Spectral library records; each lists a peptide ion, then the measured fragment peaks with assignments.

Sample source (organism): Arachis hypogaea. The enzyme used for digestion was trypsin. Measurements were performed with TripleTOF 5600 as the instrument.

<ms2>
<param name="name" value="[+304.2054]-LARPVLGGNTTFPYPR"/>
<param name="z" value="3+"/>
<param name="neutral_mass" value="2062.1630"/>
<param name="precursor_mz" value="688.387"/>
<moz>112.0883 136.0774 140.0820 143.1059 147.1093 157.1023 158.0931 159.1057 161.1118 163.1128 169.1333 175.1195 197.1288 201.1839 203.1854 211.1205 219.1954 233.1299 255.1467 261.1222 272.1738 305.2130 323.2191 418.2942 435.2403 489.3171 489.3370 515.2708 532.2855 628.4043 642.3853 679.3580 725.4665 780.3800 780.4254 879.9727 881.4445 959.0134 959.0466 961.5474 1052.4910 1109.5336 1109.5657 1182.7167 1222.5905 1222.6254 1222.6583 1239.7378 1265.7517 1366.7944 1376.8301 1384.8248 1418.7030 1418.7419 1418.7732 1531.8832 1645.8750 1758.9941 1844.9786 1899.0300 1904.0497 1919.0601 2045.1360 2063.1599</moz>
<y>64 55 71 56 44 51 69 61 54 47 113 152 58 173 74 82 67 130 455 48 175 82 85 247 43 49 70 70 358 236 70 141 45 67 60 93 50 74 89 53 46 171 93 124 76 56 48 52 53 126 45 82 66 139 48 44 79 137 50 67 44 128 63 1000</y>
<ann>"" "imm(Y)" "" "" "" "" "y1-NH3" "" "" "" "internal PV-CO" "y1" "internal PV" "" "" "" "" "internal PY-CO" "y2-NH3" "internal PY" "y2" "cleaved tag" "b3 2+" "b1" "y3" "" "b2" "y4-NH3" "y4" "b3-NH3" "b10 2+" "y5" "b4-NH3" "" "" "" "y7" "" "" "" "" "y10" "" "b9" "" "y11" "" "" "b10-H2O" "b11-H2O" "" "b11" "" "y13" "" "b12" "y15" "" "" "" "" "" "" "p"</ann>
</ms2>
Match probability: 99%

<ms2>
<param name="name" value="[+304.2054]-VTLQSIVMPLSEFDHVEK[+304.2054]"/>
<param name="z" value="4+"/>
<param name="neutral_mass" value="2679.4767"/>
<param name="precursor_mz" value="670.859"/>
<moz>110.0716 136.0754 145.1029 159.0992 163.1052 183.1461 198.0873 201.1233 201.1813 219.1940 259.0897 259.1034 305.2154 311.1720 372.1795 376.2853 397.2192 404.2591 404.2817 409.2256 419.2502 420.2366 434.2449 451.2863 451.3153 461.2989 487.3143 505.3212 505.3447 517.3666 562.3344 580.3506 588.2394 590.4088 600.3825 615.3161 618.3958 618.4204 619.3989 635.4180 679.4019 689.3190 704.3739 706.3658 739.3569 746.4565 746.4848 752.9116 798.3694 815.4830 815.4881 816.5316 826.3625 833.4817 833.5203 868.4545 928.5486 928.5901 931.5242 946.5996 1045.6561 1078.5907 1294.6493 1504.7498</moz>
<y>345 210 403 197 240 364 214 306 620 403 1000 327 250 174 152 190 137 248 788 214 133 153 138 173 697 209 696 405 268 153 158 370 134 152 156 137 192 254 248 176 190 266 172 190 173 250 268 236 140 772 304 267 153 345 298 138 144 134 234 152 253 171 330 476</y>
<ann>"imm(H)" "" "" "" "" "" "" "" "" "" "" "" "cleaved tag" "y5 3+" "" "a1" "" "" "b1" "" "" "" "" "" "y1" "" "b2-H2O" "b2" "" "" "" "y2" "" "a3" "" "" "" "b3" "" "" "" "internal PLSEFD" "y9 2+" "" "" "" "b4" "y10 2+" "" "" "b5-H2O" "" "" "" "" "" "" "b6-H2O" "y5" "b6" "b7" "y6" "y8" ""</ann>
</ms2>
Match probability: 99%

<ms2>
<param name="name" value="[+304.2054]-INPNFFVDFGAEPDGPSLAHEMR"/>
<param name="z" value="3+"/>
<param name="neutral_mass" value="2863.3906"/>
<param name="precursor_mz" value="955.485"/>
<moz>143.1005 145.1011 159.0998 163.0968 166.1017 201.1815 209.0985 212.1056 219.1953 235.1073 247.1415 255.0885 259.0970 267.1053 270.1064 302.1245 305.2120 306.1624 314.1584 320.1235 359.1744 404.2835 418.2931 435.2032 451.2978 451.3295 455.2125 461.2070 512.1860 532.3320 532.3496 535.3032 573.2809 605.2672 643.2853 643.3041 743.4271 743.4485 756.3661 862.4749 862.5038 873.4739 890.4913 890.5081 892.5154 940.4589 940.5184 997.4729 997.4783 997.5154 1037.5735 1112.5050 1136.6785 1192.5635 1209.5060 1209.5452 1209.5824 1209.6188 1251.6431 1251.6877 1252.7141 1328.7579 1338.6143 1409.6694</moz>
<y>142 155 140 155 245 283 126 170 141 169 127 283 212 156 126 152 188 256 154 156 141 130 568 118 120 199 201 131 140 740 611 118 172 140 156 270 315 272 225 128 202 135 316 427 195 112 123 155 1000 399 525 224 154 167 188 384 857 127 312 186 112 115 173 117</y>
<ann>"" "" "" "" "" "" "y3-H2O 2+" "internal NP" "" "" "" "" "" "" "" "" "cleaved tag" "y2" "" "internal DFG" "internal PNF" "" "b1" "y3" "" "" "" "" "" "b2" "" "" "" "" "" "y5" "b4" "" "" "" "" "b5-NH3" "" "b5" "" "y8" "" "" "y9" "" "b6" "y10" "" "y11-NH3" "" "" "y11" "" "" "b8" "" "" "y12" "y13"</ann>
</ms2>
Match probability: 99%